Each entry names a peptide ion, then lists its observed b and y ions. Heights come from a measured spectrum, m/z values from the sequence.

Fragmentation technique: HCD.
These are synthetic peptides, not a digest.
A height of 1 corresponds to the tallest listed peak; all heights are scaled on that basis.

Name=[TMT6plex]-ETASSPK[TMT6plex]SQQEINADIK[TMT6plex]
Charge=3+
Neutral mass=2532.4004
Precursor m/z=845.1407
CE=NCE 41
| Ion m/z | INTENSITY | Ion |
| :-: | :-: | :-: |
| 359.213 | 0.40 | b_1 |
| 376.276 | 0.58 | y_1 |
| 460.260 | 0.26 | b_2 |
| 489.360 | 1.00 | y_2 |
| 531.298 | 0.20 | b_3 |
| 580.340 | 0.19 | b_7 2+ |
| 604.387 | 0.19 | y_3 |
| 618.330 | 0.36 | b_4 |
| 623.856 | 0.13 | b_8 2+ |
| 675.424 | 0.18 | y_4 |
| 687.885 | 0.24 | b_9 2+ |
| 705.362 | 0.38 | b_5 |
| 751.914 | 0.23 | b_10 2+ |
| 789.467 | 0.33 | y_5 |
| 816.436 | 0.51 | b_11 2+ |
| 872.978 | 0.06 | b_12 2+ |
| 902.551 | 0.19 | y_6 |
| 915.030 | 0.12 | y_12 2+ |
| 929.999 | 0.10 | b_13 2+ |
| 1023.031 | 0.34 | b_15 2+ |
| 1031.593 | 0.15 | y_7 |
| 1088.105 | 0.06 | y_16 2+ |
| 1159.652 | 0.08 | y_8 |
| 1287.711 | 0.08 | y_9 |
| 1374.743 | 0.14 | y_10 |

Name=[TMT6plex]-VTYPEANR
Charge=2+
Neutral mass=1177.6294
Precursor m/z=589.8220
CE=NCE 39
| Ion m/z | INTENSITY | Ion |
| :-: | :-: | :-: |
| 175.119 | 0.73 | y_1 |
| 289.162 | 0.07 | y_2 |
| 293.651 | 0.02 | y_5 2+ |
| 329.239 | 0.64 | b_1 |
| 360.199 | 0.71 | y_3 |
| 430.286 | 0.57 | b_2 |
| 489.242 | 0.02 | y_4 |
| 586.294 | 0.39 | y_5 |
| 593.350 | 1.00 | b_3 |
| 690.402 | 0.02 | b_4 |
| 749.358 | 0.16 | y_6 |
| 819.445 | 0.44 | b_5 |
| 850.405 | 0.52 | y_7 |
| 890.482 | 0.13 | b_6 |

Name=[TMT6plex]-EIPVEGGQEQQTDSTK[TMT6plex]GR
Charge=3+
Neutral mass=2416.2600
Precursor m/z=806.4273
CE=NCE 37
| Ion m/z | INTENSITY | Ion |
| :-: | :-: | :-: |
| 175.119 | 0.07 | y_1 |
| 232.140 | 0.06 | y_2 |
| 295.203 | 0.03 | y_3 2+ |
| 345.727 | 0.02 | y_4 2+ |
| 359.213 | 1.00 | b_1 |
| 389.243 | 0.68 | y_5 2+ |
| 446.756 | 0.03 | y_6 2+ |
| 472.297 | 0.85 | b_2 |
| 497.280 | 0.03 | y_7 2+ |
| 561.309 | 0.05 | y_8 2+ |
| 569.350 | 0.05 | b_3 |
| 589.398 | 0.02 | y_3 |
| 625.339 | 0.10 | y_9 2+ |
| 668.418 | 0.21 | b_4 |
| 689.860 | 0.05 | y_10 2+ |
| 753.889 | 0.03 | y_11 2+ |
| 777.478 | 0.18 | y_5 |
| 782.400 | 0.03 | y_12 2+ |
| 797.461 | 0.18 | b_5 |
| 810.911 | 0.19 | y_13 2+ |
| 854.482 | 0.05 | b_6 |
| 875.432 | 0.12 | y_14 2+ |
| 892.505 | 0.06 | y_6 |
| 911.504 | 0.07 | b_7 |
| 924.966 | 0.04 | y_15 2+ |
| 973.492 | 0.43 | y_16 2+ |
| 993.553 | 0.08 | y_7 |
| 1030.035 | 0.07 | y_17 2+ |
| 1039.562 | 0.05 | b_8 |
| 1121.611 | 0.06 | y_8 |
| 1122.081 | 0.04 | b_17 2+ |
| 1168.605 | 0.04 | b_9 |
| 1249.670 | 0.03 | y_9 |
| 1296.663 | 0.01 | b_10 |
| 1378.712 | 0.01 | y_10 |
| 1640.797 | 0.01 | b_13 |

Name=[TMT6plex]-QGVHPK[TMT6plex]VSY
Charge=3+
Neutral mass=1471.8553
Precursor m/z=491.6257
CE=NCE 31
| Ion m/z | INTENSITY | Ion |
| :-: | :-: | :-: |
| 182.081 | 0.13 | y_1 |
| 269.113 | 0.12 | y_2 |
| 326.192 | 0.35 | b_4 2+ |
| 358.229 | 0.03 | b_1 |
| 411.750 | 0.18 | y_5 2+ |
| 415.250 | 0.19 | b_2 |
| 480.279 | 0.07 | y_6 2+ |
| 514.319 | 1.00 | b_3 |
| 553.348 | 0.04 | b_6 2+ |
| 651.378 | 0.47 | b_4 |
| 725.440 | 0.10 | y_4 |
| 822.492 | 0.87 | y_5 |

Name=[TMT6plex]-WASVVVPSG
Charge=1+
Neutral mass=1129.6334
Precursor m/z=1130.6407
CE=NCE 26
| Ion m/z | INTENSITY | Ion |
| :-: | :-: | :-: |
| 260.124 | 0.01 | y_3 |
| 416.250 | 0.03 | b_1 |
| 487.287 | 0.04 | b_2 |
| 574.319 | 0.06 | b_3 |
| 673.387 | 0.18 | b_4 |
| 772.456 | 0.49 | b_5 |
| 871.524 | 1.00 | b_6 |
| 1055.609 | 0.02 | b_8 |

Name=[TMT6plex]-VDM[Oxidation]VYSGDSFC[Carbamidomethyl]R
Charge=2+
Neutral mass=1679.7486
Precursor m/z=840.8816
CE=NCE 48
| Ion m/z | INTENSITY | Ion |
| :-: | :-: | :-: |
| 175.119 | 0.49 | y_1 |
| 329.239 | 0.28 | b_1 |
| 335.150 | 0.10 | y_2 |
| 444.266 | 1.00 | b_2 |
| 482.218 | 0.13 | y_3 |
| 569.250 | 0.55 | y_4 |
| 591.301 | 0.07 | b_3 |
| 684.277 | 0.02 | y_5 |
| 690.369 | 0.03 | b_4 |
| 741.298 | 0.09 | y_6 |
| 828.331 | 0.02 | y_7 |
| 1090.462 | 0.02 | y_9 |

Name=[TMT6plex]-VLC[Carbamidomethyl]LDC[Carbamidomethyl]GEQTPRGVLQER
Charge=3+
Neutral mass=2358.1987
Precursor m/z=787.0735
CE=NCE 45
| Ion m/z | INTENSITY | Ion |
| :-: | :-: | :-: |
| 175.119 | 1.00 | y_1 |
| 304.162 | 0.10 | y_2 |
| 329.239 | 0.86 | b_1 |
| 432.220 | 0.11 | y_3 |
| 442.323 | 0.62 | b_2 |
| 477.778 | 0.07 | y_8 2+ |
| 545.304 | 0.19 | y_4 |
| 592.331 | 0.07 | y_10 2+ |
| 602.353 | 0.68 | b_3 |
| 644.373 | 0.07 | y_5 |
| 685.363 | 0.04 | y_12 2+ |
| 701.394 | 0.36 | y_6 |
| 715.437 | 0.13 | b_4 |
| 765.378 | 0.13 | y_13 2+ |
| 830.464 | 0.49 | b_5 |
| 858.424 | 0.02 | b_13 2+ |
| 954.548 | 0.03 | y_8 |
| 959.449 | 0.02 | y_16 2+ |
| 990.495 | 0.08 | b_6 |
| 1028.530 | 0.01 | b_16 2+ |
| 1047.516 | 0.09 | b_7 |
| 1176.559 | 0.07 | b_8 |
| 1304.618 | 0.02 | b_9 |

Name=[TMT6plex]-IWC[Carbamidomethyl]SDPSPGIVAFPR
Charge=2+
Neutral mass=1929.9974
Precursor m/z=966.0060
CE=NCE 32
| Ion m/z | INTENSITY | Ion |
| :-: | :-: | :-: |
| 175.119 | 0.02 | y_1 |
| 272.172 | 0.06 | y_2 |
| 343.254 | 0.30 | b_1 |
| 419.240 | 0.02 | y_3 |
| 490.277 | 0.04 | y_4 |
| 529.334 | 0.10 | b_2 |
| 589.346 | 0.04 | y_5 |
| 689.364 | 0.06 | b_3 |
| 776.396 | 0.04 | b_4 |
| 891.423 | 0.70 | b_5 |
| 1040.589 | 1.00 | y_10 |
| 1155.616 | 0.02 | y_11 |
| 1229.582 | 0.02 | b_9 |
| 1242.648 | 0.04 | y_12 |
| 1342.666 | 0.02 | b_10 |
| 1402.678 | 0.08 | y_13 |
| 1441.735 | 0.02 | b_11 |
| 1588.758 | 0.12 | y_14 |

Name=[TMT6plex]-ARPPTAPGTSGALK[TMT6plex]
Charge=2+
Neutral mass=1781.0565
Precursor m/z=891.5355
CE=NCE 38
| Ion m/z | INTENSITY | Ion |
| :-: | :-: | :-: |
| 301.207 | 0.19 | b_1 |
| 376.276 | 1.00 | y_1 |
| 457.308 | 0.94 | b_2 |
| 480.290 | 0.05 | y_8 2+ |
| 489.360 | 0.31 | y_2 |
| 554.361 | 0.02 | b_3 |
| 560.397 | 0.10 | y_3 |
| 583.330 | 0.03 | b_10 2+ |
| 611.841 | 0.08 | b_11 2+ |
| 617.418 | 0.15 | y_4 |
| 647.359 | 0.13 | b_12 2+ |
| 663.385 | 0.32 | y_12 2+ |
| 703.901 | 0.04 | b_13 2+ |
| 704.450 | 0.14 | y_5 |
| 741.435 | 0.04 | y_13 2+ |
| 752.462 | 0.08 | b_5 |
| 823.499 | 0.12 | b_6 |
| 862.520 | 0.06 | y_7 |
| 959.572 | 0.59 | y_8 |
| 977.573 | 0.02 | b_8 |
| 1030.609 | 0.13 | y_9 |
| 1078.621 | 0.02 | b_9 |
| 1131.657 | 0.06 | y_10 |
| 1165.653 | 0.03 | b_10 |
| 1222.674 | 0.04 | b_11 |
| 1228.710 | 0.09 | y_11 |
| 1293.711 | 0.06 | b_12 |
| 1325.763 | 0.43 | y_12 |
| 1406.795 | 0.12 | b_13 |